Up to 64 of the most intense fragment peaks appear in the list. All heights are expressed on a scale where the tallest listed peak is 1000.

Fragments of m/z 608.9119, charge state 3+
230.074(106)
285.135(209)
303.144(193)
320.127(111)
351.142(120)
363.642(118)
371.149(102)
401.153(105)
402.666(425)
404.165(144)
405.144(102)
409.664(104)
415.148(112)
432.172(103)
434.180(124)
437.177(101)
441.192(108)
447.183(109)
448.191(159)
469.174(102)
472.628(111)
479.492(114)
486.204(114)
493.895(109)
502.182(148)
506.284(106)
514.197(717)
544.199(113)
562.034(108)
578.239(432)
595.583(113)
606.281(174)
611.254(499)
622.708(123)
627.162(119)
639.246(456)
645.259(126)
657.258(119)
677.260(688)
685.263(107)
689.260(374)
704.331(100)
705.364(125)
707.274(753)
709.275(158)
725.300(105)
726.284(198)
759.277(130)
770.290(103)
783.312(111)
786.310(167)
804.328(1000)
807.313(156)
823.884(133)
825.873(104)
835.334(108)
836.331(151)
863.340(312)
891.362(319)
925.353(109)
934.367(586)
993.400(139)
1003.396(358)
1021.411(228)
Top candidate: DNFHYWASPEGSMHF
Est. probability: 0.99
Modifications: none; Chemical formula: C84H105N21O24S; Error: -12.2 ppm; Matched intensity: 58%; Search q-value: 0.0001; Order not fixed by the main ion series: D1-N2, F3-H4, G11-S12, H14-F15
Explained peaks: 230.074 b2, 303.144 y2, 371.149 internal SPEG, 402.666 y7^2+, 432.172 b6^2+, 434.180 y3, 437.177 y8-18^2+, 448.191 internal FHY, 486.204 a4, 514.197 b4, 578.239 y5, 639.246 internal PEGSMH, 677.260 b5, 689.260 y6-18, 707.274 y6, 786.310 y7-18, 804.328 y7, 863.340 b6, 891.362 y8, 934.367 b7, 1003.396 b8-18, 1021.411 b8

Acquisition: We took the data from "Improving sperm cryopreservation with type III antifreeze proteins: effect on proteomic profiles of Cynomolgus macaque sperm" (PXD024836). Sample details: organism: Macaca fascicularis; material: sperm. Peptides were generated by digestion with trypsin. Measured on timsTOF Pro.